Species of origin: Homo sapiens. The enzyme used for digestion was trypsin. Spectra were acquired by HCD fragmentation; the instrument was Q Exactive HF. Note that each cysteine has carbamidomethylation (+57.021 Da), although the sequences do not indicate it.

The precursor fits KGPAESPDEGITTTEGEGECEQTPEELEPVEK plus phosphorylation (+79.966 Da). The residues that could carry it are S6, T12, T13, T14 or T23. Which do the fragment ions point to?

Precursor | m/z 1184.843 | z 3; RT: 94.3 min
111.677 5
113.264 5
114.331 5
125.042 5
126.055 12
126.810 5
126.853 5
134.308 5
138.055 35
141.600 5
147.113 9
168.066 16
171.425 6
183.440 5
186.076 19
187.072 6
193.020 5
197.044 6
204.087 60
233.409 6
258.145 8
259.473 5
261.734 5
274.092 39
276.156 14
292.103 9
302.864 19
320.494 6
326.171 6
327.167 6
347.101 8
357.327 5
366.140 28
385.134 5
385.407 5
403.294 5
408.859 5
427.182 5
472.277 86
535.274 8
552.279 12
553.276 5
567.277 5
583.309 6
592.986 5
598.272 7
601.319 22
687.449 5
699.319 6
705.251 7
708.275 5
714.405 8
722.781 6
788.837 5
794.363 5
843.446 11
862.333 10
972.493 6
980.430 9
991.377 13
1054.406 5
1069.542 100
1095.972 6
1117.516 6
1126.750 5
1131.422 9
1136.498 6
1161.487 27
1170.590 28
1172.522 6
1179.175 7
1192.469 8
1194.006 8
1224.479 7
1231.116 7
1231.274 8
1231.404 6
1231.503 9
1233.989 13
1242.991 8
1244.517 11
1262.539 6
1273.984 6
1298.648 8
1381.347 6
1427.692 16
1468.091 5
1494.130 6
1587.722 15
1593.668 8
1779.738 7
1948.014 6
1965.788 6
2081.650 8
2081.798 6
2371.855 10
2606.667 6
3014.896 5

The answer is S6, corresponding to KGPAES[Phospho]PDEGITTTEGEGECEQTPEELEPVEK. On the basis of b8 at 862.333, b9 at 991.377 and b11 at 1161.487, the site that fits is S6, not T12. The signal assigned to b8 at 862.333, b9 at 991.377 and b11 at 1161.487 is compatible with S6 and not with T13. S6 accounts for b8 at 862.333, b9 at 991.377 and b11 at 1161.487, which T14 cannot do.

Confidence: very high, 99%
Interpreted peaks:
y1 147.113
internal EG 187.072
y2-H2O 258.145
y2 276.156
internal EPV 326.171
internal QTP 327.167
internal GEC 347.101
y4 472.277
y9++ 535.274
b6-H3PO4 552.279
y5-H2O 583.309
internal PEELE 598.272
y5 601.319
y6 714.405
y13++ 794.363
y7 843.446
b8 862.333
y8 972.493
y17++ 980.430
b9 991.377
b20-H2O++ 1054.406
y9 1069.542
b11 1161.487
y10 1170.590
precursor-NH3+++ 1179.175
b23-NH3++ 1233.989
b12-H2O 1244.517
b12 1262.539
y11 1298.648
y12 1427.692
b27-NH3++ 1468.091
y13 1587.722
b15 1593.668
b17 1779.738
b19 1965.788